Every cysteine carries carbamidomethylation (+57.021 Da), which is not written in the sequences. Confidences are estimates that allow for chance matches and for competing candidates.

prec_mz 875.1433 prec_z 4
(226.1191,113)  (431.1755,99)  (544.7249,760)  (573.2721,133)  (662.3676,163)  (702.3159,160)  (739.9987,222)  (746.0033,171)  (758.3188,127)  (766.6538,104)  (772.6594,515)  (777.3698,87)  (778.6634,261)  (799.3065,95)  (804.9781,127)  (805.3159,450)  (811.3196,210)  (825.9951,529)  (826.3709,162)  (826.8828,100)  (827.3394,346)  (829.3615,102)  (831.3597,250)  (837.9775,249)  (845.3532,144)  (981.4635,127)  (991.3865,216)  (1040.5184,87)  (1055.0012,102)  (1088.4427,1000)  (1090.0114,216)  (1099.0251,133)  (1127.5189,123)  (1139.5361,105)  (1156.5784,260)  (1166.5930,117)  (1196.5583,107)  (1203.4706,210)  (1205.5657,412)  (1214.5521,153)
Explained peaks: 573.2721 y4, 702.3159 y5, 831.3597 y6, 991.3865 y7, 1088.4427 y8, 544.7249 y8++, 1203.4706 y9, 1127.5189 y20++, 1214.5521 y22++, 431.1755 b3, 758.3188 b6, 845.3532 b7, 981.4635 b19++, 1055.0012 b20++, 1205.5657 b23++, 827.3394 b7-H2O, 1139.5361 b22-NH3++, 1156.5784 b23-H3PO4++, 1196.5583 b23-H2O++, 226.1191 internal PQ
First choice: TR(+6)S(ph)PTESPQSSGSGSR(+6)PVAFSVDPCEEYNDR(+6), probability 80%; or T(ph)R(+6)SPTESPQSSGSGSR(+6)PVAFSVDPCEEYNDR(+6), probability 5%
From protein: Ubiquitin thioesterase ZRANB1 (ZRANB1, Q9UGI0)
Residues: 113-143
Neutral mass: 3496.544 Da

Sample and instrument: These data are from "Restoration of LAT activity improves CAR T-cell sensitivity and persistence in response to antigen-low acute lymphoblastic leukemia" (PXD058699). The sample originates from Homo sapiens. Recorded for this sample: strain: Jurkat (CD22BBz CAR clone) co-incubated with NALM6; material: cells; time: 15 min co-incubation; extract: phosphopeptides (TiO2 and Fe-NTA enrichment); fraction: high pH fraction 6. Protein cleavage by trypsin. MS2 spectra: HCD, acquired on Q Exactive HF-X.